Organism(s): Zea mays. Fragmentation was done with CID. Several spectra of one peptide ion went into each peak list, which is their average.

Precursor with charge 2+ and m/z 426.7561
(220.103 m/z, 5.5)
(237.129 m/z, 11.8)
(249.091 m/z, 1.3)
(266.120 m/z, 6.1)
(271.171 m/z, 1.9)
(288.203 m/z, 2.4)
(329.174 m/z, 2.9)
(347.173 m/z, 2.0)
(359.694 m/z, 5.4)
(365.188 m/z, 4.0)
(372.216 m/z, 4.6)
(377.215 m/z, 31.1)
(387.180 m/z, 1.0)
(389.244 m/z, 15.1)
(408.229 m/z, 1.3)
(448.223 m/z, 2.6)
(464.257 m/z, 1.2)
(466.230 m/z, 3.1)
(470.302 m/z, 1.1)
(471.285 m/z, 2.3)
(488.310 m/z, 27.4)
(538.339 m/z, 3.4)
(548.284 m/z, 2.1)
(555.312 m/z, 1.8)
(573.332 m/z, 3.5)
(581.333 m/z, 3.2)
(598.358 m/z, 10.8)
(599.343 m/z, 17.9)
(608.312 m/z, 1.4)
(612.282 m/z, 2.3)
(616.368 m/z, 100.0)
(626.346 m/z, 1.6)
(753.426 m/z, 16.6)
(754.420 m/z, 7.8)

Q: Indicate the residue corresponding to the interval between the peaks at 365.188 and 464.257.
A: For a gap of 99.069, the match is valine (V), with residue mass 99.068.

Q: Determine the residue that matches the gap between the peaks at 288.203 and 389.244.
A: Peak-to-peak difference 101.041; matches threonine (T), residue mass 101.048.

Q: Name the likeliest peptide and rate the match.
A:
1. VHQVTIR [99%]

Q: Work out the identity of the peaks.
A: 288.203: y(2); 389.244: y(3); 488.310: y(4); 616.368: y(5); 753.426: y(6); 377.215: y(6)++; 237.129: b(2); 365.188: b(3); 464.257: b(4); 271.171: y(2)-NH3; 372.216: y(3)-NH3; 470.302: y(4)-H2O; 471.285: y(4)-NH3; 598.358: y(5)-H2O; 599.343: y(5)-NH3; 347.173: b(3)-H2O; 548.284: b(5)-NH3; 266.120: int. HQ; 329.174: int. QVT; 466.230: int. HQVT; 754.420: y(6) 13C